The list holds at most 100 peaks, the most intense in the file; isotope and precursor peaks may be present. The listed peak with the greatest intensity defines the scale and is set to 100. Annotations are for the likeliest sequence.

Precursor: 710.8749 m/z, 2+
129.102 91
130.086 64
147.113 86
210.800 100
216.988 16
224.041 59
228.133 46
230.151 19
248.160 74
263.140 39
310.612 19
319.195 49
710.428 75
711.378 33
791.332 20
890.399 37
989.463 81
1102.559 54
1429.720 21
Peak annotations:
y_1 +K 147.113
y_2 +T 248.160
y_3 +A 319.195
b_6 791.332
b_7 +V 890.399
b_8 +V 989.463
b_9 +I 1102.559
y_1-H2O 129.102
y_1-NH3 130.086
y_2-H2O 230.151
Top candidate: EFNREDVVIATK [0.99]
Molecular formula: C62H101N17O21; Calculated monoisotopic mass: 1419.7358 Da; Precursor error: -0.4 ppm; Intensity explained: 58%; Bond coverage: 6 of 11; Protein's organism: Bacillus subtilis; Measured neutral mass: 1419.735 Da; Residues whose order the peaks leave open: E1-D6

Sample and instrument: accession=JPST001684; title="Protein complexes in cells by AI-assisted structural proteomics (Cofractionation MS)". Organism(s): Bacillus subtilis subsp. subtilis str. 168. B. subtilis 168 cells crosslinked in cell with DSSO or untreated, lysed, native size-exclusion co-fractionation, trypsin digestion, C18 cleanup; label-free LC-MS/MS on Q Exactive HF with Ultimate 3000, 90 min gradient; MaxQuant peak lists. Conditions of this sample: strain: 168. The peptides come from proteins digested with trypsin.